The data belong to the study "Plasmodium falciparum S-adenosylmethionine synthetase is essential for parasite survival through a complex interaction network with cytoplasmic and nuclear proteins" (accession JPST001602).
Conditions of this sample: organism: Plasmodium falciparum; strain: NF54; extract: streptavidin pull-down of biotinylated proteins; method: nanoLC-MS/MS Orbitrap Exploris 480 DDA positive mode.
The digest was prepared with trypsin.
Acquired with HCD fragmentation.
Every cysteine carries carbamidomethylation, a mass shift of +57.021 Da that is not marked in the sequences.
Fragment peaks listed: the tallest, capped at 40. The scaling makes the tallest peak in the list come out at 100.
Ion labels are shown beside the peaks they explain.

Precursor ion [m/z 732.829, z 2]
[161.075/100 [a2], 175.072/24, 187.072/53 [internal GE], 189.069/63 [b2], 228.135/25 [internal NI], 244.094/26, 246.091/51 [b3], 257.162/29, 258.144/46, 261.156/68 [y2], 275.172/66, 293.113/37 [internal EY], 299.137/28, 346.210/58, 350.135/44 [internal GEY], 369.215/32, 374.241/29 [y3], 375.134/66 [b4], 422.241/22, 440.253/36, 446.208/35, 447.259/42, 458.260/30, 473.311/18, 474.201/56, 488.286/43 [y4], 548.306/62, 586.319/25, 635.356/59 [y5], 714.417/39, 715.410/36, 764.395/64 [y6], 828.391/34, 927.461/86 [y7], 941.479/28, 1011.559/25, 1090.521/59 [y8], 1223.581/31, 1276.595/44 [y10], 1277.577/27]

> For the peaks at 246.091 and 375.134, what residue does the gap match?
A difference of 129.043 is observed; it matches glutamate (E), residue mass 129.043.

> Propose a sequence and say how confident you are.
- GMGEYYEFNINK (99%)

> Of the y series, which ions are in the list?
y2, y3, y4, y5, y6, y7, y8 and y10.

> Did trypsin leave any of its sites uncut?
None present.

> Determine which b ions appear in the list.
b2, b3 and b4.